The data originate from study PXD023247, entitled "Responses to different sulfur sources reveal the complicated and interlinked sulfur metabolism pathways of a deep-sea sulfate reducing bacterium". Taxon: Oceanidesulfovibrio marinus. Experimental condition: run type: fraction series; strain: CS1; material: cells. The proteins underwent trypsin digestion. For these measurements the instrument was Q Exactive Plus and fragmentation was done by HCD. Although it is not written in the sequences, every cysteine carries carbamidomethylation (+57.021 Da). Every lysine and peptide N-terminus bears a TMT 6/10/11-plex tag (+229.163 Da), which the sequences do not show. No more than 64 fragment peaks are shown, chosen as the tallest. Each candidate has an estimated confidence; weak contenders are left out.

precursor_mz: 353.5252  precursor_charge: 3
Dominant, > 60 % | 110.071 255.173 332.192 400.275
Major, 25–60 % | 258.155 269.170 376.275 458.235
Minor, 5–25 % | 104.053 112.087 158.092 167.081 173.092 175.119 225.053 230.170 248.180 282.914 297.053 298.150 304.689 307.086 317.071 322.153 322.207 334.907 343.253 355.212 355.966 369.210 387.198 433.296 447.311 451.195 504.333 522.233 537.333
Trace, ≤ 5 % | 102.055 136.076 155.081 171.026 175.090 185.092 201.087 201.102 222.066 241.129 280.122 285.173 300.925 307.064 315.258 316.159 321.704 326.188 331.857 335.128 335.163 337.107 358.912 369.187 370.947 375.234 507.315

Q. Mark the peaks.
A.
| m/z | ion |
|---|---|
| 110.071 | immonium H |
| 332.192 | precursor-CH4SO^3+ |
| 400.275 | b(2) |
| 269.170 | b(3)^2+ |
| 458.235 | y(4)-CH4SO |
| 258.155 | y(2)-CH4SO |
| 175.119 | y(1) |
| 387.198 | y(3)-CH4SO |
| 230.170 | intact tag |
| 537.333 | b(3) |
| 304.689 | b(4)^2+ |
| 343.253 | b(1) |
| 522.233 | y(4) |
| 369.210 | b(5)^2+ |
| 322.153 | y(2) |
| 158.092 | y(1)-NH3 |
| 104.053 | immonium M |
| 451.195 | y(3) |
| 112.087 | immonium R-NH3 |
| 315.258 | a(1) |
| 102.055 | immonium E |

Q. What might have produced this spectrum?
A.
1. IGHAEM[Oxidation]R [99%]

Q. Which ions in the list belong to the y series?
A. y1, y2, y3 and y4.

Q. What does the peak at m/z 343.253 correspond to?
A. The peak at m/z 343.253 comes from b(1), that is, the first residue (I), charge 1+.

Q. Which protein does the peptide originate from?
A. Uncharacterized protein (E8L03_10370, A0ABX6NFD8), residues 22 to 28 (not unique: other genes encoding it, 1).

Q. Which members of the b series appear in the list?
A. b1, b2, b3, b4 and b5.